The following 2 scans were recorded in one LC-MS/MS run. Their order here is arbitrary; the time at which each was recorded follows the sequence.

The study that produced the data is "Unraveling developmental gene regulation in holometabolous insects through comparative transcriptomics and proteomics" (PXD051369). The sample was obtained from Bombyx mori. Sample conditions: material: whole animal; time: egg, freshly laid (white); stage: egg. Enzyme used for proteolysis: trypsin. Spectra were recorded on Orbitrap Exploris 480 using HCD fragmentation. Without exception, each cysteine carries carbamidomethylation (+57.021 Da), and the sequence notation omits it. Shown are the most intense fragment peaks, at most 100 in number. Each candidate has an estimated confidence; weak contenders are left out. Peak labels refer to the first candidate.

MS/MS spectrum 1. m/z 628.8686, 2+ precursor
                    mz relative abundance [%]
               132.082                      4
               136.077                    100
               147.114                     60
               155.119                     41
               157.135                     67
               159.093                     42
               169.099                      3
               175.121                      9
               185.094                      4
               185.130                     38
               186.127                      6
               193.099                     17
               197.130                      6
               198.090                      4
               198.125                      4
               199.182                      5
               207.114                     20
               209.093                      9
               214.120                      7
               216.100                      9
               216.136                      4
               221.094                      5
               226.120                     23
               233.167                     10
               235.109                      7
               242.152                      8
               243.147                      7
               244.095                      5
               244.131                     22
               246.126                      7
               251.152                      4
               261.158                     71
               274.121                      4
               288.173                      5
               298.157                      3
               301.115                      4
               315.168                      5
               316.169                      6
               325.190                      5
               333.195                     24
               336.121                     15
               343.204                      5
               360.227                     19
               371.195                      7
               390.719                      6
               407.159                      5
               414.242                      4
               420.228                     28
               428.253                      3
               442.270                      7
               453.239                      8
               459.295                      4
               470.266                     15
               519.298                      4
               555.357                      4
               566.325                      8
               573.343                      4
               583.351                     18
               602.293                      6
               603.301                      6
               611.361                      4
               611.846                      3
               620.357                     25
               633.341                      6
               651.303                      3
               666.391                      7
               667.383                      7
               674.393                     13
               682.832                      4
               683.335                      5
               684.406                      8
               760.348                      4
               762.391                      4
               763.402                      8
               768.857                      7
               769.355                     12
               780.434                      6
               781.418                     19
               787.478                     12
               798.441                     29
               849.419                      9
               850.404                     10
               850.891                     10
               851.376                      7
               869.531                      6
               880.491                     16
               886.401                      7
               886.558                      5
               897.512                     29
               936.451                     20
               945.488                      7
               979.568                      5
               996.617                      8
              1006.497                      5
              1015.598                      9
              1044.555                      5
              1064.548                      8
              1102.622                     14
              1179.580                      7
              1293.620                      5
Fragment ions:
y1 147.114
y2 261.158
y3 360.227
y4 459.295
y5 573.343
y6 674.393
y7 787.478
y9 1015.598
y10 1102.622
b1 155.119
b2 242.152
b3 371.195
b4 470.266
b5 583.351
b6 684.406
b7 798.441
b8 897.512
y2-H2O 243.147
y2-NH3 244.131
y4-NH3 442.270
b4-NH3 453.239
b5-NH3 566.325
b6-H2O 666.391
b7-H2O 780.434
b7-NH3 781.418
b7-H2O++ 390.719
b8-NH3 880.491
a3 343.204
a5 555.357
parent-NH3++ 620.357
internal TNV 315.168
internal VITN 428.253
Assignment: [Delta:H(2)C(2)]-KSEVITNVVNK
Confidence: good
Elution time: 53.1 minutes

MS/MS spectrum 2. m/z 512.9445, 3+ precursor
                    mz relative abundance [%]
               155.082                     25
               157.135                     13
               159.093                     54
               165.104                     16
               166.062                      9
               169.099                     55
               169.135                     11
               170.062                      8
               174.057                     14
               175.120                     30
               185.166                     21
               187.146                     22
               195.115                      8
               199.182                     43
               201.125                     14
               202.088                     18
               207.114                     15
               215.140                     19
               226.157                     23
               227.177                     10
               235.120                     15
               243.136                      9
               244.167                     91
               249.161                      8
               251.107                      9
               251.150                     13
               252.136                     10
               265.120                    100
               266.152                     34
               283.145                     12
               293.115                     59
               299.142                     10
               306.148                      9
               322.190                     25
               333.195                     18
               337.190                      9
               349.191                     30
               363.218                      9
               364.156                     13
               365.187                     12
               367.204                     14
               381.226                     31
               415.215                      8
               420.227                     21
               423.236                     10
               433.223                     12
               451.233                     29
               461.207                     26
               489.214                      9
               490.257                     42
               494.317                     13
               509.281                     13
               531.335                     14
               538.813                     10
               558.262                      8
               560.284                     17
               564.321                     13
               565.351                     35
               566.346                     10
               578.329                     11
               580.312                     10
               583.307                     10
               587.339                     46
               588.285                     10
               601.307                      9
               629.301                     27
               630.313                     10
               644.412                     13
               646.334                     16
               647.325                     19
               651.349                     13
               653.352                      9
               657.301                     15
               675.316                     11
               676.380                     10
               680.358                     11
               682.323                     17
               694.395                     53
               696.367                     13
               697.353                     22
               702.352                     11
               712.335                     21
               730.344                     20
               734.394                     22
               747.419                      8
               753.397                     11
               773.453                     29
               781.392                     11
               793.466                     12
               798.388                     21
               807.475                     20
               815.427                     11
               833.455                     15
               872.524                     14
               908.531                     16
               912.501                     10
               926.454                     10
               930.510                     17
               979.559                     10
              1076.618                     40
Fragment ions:
y2 244.167
y3 381.226
y4 494.317
y5 565.351
y6 694.395
y7 807.475
y8 908.531
y9 979.559
y10 1076.618
y10++ 538.813
y11++ 587.339
b2 293.115
b3 364.156
b4 461.207
b5 558.262
b6 629.301
b7 730.344
b12++ 647.325
y2-H2O 226.157
y3-H2O 363.218
y6-H2O 676.380
y11-H2O++ 578.329
b7-H2O 712.335
a2 265.120
a6 601.307
a7 702.352
internal APP 266.152
internal AIH 322.190
internal APPA 337.190
internal EAIH 451.233
Assignment: YEAPPATLEAIHPK
Confidence: firm
Elution time: 70.7 minutes